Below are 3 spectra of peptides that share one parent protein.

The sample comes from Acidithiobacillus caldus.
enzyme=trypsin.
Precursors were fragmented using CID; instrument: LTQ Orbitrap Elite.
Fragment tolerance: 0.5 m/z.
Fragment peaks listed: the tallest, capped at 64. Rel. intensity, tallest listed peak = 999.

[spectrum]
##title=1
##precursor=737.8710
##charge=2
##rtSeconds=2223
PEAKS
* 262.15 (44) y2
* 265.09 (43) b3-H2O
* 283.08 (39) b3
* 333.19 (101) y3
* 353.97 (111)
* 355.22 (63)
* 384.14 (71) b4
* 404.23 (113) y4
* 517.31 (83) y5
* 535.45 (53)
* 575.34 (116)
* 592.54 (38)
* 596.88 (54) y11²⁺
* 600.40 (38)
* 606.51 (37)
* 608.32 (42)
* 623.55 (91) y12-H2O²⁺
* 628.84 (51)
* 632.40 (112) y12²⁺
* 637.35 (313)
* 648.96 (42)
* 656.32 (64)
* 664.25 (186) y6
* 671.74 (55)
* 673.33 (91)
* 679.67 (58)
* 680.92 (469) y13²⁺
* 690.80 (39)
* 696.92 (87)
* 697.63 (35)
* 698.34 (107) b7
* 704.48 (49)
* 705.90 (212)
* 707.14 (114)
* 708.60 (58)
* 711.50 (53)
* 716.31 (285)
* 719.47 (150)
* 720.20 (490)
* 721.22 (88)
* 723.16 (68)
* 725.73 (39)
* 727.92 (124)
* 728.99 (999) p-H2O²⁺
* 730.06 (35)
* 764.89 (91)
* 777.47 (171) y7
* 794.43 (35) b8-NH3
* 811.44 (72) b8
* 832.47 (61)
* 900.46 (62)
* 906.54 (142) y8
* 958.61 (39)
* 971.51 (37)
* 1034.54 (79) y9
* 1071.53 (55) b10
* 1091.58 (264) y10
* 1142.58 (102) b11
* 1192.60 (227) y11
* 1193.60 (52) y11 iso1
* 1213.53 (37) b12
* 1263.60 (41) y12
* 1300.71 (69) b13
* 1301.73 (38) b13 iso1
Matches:
1. NPATGQEIM(ox)IAASR	99%

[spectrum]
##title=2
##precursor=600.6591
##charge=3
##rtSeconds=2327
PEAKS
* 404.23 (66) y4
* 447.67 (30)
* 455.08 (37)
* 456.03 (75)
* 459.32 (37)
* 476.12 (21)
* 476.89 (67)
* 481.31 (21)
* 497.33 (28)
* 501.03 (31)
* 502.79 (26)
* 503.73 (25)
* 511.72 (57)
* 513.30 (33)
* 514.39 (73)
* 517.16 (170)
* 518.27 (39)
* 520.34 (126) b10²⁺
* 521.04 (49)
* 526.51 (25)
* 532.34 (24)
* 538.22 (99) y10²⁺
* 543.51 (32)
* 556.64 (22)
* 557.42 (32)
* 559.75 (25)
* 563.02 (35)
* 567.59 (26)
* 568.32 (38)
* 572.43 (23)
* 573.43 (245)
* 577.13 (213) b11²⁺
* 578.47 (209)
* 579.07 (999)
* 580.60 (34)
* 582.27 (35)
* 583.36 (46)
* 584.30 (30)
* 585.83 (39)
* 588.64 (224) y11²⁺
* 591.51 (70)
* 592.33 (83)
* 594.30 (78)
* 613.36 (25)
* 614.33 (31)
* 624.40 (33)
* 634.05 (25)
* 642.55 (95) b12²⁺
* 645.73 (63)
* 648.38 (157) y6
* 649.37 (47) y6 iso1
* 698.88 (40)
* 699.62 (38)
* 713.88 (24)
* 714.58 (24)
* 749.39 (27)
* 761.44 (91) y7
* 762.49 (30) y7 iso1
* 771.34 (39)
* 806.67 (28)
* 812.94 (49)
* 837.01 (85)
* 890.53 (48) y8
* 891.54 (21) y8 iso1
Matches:
1. KGRNPATGQEIMIAASR	99%

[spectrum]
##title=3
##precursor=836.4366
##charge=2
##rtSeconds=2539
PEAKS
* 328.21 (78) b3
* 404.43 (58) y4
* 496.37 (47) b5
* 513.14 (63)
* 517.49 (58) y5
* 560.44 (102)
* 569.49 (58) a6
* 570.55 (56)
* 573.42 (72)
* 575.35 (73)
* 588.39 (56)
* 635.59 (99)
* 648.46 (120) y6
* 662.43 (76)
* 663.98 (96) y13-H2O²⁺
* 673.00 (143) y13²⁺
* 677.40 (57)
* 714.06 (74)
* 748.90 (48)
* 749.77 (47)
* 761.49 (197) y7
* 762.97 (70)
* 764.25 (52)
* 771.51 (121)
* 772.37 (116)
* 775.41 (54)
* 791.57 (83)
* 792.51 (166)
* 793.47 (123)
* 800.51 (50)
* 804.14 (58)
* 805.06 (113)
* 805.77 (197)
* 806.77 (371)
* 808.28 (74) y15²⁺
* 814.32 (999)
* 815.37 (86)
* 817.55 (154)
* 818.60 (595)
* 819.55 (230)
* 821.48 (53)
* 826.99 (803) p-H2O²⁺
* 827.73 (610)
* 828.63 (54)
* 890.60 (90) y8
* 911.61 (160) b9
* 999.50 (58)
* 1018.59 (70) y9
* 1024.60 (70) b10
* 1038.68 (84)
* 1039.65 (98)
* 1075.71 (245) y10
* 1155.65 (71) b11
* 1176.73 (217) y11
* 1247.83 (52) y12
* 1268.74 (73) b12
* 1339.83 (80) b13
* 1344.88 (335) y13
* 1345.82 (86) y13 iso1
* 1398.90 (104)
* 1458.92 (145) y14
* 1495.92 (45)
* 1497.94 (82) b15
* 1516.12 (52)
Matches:
1. GRNPATGQEIMIAASR	99%

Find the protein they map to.
DNA-binding protein HU (BAE27_06535, A0A1E7YVE8).

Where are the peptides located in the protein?
KGRNPATGQEIMIAASR (59-75), GRNPATGQEIMIAASR (60-75), NPATGQEIMIAASR (62-75).

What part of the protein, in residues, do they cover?
17 of 90 amino acid residues (19%).